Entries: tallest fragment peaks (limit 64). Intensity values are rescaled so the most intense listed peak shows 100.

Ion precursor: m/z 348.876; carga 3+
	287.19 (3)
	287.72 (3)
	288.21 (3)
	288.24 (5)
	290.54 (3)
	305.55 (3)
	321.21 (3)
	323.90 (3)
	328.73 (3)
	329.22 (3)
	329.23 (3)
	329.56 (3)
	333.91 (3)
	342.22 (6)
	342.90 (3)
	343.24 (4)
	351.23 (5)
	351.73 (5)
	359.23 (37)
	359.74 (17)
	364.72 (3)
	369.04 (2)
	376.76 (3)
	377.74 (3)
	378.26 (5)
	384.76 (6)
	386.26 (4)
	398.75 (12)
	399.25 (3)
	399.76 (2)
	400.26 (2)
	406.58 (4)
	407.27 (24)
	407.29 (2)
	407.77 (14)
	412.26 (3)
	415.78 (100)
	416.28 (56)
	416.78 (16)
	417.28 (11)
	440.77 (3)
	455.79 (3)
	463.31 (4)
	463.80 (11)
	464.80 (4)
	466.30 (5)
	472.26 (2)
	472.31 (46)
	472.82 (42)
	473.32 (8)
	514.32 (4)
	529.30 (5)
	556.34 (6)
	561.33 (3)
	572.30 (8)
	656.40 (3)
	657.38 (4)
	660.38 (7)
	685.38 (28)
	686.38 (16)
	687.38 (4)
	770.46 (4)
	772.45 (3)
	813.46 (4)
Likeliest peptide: TLKERERL, confident, 99%
Mods: none; Molecular formula: C44H81N15O14; Matched intensity: 31%; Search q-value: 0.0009; Protein's organism: Homo sapiens; Measured neutral mass: 1043.606 Da
Matched peaks:
mz,ion
288.24,y(2)
415.78,y(6)^2
472.31,b(4) or y(7)^2
685.38,y(5)-NH3
686.38,y(5)-NH3 iso1

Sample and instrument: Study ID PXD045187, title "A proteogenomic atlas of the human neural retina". Sample organism: Homo sapiens. Experimental condition: material: neural retina; clinical group: healthy (no visual impairment). Protease for the digest: chymotrypsin. Acquisition was done on timsTOF Pro 2. Low-resolution MS/MS; allow 0.5 m/z on fragment masses.